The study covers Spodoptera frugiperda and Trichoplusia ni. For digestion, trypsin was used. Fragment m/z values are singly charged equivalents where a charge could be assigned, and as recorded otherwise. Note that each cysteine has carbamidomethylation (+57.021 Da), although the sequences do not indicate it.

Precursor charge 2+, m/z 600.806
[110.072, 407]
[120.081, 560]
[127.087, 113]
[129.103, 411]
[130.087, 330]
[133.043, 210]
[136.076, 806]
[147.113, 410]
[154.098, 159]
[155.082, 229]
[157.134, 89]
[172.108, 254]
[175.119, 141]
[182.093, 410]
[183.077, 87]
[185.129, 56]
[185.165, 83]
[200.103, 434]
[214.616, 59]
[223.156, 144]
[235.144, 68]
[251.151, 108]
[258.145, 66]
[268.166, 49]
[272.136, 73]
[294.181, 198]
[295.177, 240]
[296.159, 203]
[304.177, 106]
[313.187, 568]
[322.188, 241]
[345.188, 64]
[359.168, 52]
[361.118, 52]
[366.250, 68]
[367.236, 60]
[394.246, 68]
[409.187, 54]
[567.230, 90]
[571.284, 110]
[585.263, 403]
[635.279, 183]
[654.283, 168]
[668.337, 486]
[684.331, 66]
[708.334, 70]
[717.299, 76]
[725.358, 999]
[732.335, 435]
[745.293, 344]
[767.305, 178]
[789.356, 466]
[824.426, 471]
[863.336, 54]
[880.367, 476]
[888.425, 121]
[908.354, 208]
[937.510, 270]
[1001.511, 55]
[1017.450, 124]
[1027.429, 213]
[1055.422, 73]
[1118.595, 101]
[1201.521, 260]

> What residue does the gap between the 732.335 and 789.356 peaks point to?
The distance between the peaks is 57.021, which fits the residue mass of glycine (G), 57.021.

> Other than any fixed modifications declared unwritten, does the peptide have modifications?
Yes. Modification(s): oxidation on M10.

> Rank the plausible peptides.
QALVGPPESM(ox)R
Chance of being right: 99%

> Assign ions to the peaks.
ion	m/z
y7-CH4SO+	725.358
b3+	313.187
y6-CH4SO+	668.337
y8-CH4SO+	824.426
y7+	789.356
y6+	732.335
b2+	200.103
b2-H2O+	182.093
y9-CH4SO+	937.510
a2+	172.108
b3-H2O+	295.177
b3-NH3+	296.159
y5+	635.279
y1+	175.119
y8+	888.425
y5-CH4SO+	571.284
b2-NH3+	183.077
b4-H2O+	394.246
y3-CH4SO+	345.188
int. LVGP	367.236
y9+	1001.511
y3+	409.187